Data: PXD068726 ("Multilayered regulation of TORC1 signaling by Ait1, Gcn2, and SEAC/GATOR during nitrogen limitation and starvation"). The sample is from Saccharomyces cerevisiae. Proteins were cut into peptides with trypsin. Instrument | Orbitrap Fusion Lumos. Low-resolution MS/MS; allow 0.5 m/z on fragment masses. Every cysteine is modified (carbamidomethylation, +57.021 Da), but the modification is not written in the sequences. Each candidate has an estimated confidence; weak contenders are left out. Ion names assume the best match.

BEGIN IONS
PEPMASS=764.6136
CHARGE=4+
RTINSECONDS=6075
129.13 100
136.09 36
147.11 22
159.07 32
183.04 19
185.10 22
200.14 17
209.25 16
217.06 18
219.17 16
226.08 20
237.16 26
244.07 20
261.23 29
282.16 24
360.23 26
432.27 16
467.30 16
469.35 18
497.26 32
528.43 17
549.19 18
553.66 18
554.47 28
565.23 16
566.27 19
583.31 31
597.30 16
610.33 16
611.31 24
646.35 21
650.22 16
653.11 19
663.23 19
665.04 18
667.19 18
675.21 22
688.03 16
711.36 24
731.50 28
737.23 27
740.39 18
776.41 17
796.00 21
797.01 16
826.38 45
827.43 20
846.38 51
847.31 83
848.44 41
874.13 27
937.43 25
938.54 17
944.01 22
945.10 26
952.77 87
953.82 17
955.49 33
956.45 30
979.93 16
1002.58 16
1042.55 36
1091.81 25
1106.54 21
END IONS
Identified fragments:
y1	147.11
y2	261.23
y3	360.23
y4	497.26
y5	610.33
y6	711.36
y7	826.38
y8	955.49
y16++	979.93
b7	776.41
b8++	432.27
b13++	731.50
b14++	796.00
b16++	944.01
y1-H2O	129.13
y8-H2O	937.43
y15-H3PO4++	874.13
b6-NH3	646.35
b17-H3PO4++	952.77
b19-H2O++	1106.54
a2	200.14
b10++ or b5	549.19
precursor-H3PO4++++	740.39
imm. Y	136.09
y7 isotope	827.43
y8-H2O isotope	938.54
Peptide call: KVFSSNLSYANHLEES[+79.9663]DVEDTLHVNK (fairly confident)
Modifications: phosphorylation on S16
Calculated mass: 3054.3972 Da
Precursor error: +9.2 ppm
Protein match: Nucleoporin NUP1 (NUP1, P20676)
Observed mass: 3054.425 Da